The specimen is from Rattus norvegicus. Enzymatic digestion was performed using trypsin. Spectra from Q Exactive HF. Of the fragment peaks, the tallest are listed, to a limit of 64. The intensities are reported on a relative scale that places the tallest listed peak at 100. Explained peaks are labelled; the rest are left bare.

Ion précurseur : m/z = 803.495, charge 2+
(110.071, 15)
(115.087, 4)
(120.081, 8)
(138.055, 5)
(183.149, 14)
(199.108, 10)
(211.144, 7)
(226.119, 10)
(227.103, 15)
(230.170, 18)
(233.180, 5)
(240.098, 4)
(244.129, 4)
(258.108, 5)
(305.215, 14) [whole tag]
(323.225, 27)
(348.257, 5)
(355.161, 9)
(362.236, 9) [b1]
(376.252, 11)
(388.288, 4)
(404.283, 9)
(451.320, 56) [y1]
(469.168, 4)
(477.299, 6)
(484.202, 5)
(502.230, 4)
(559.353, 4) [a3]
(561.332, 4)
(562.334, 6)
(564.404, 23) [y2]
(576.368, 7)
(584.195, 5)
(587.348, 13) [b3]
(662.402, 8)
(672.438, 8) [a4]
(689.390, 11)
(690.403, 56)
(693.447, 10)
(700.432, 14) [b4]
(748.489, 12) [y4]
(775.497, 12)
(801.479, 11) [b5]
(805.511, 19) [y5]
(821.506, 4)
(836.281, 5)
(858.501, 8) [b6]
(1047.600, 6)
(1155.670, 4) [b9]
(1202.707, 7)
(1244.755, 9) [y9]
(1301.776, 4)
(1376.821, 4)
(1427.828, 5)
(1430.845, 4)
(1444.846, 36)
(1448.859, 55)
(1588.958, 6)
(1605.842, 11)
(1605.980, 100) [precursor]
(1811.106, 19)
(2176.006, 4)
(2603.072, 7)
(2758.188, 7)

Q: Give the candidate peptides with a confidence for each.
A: [+304.2071]-GPQITGPSLK[+304.2071]
Confidence: 99%
Close rivals: nothing close

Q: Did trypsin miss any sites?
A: The peptide contains none.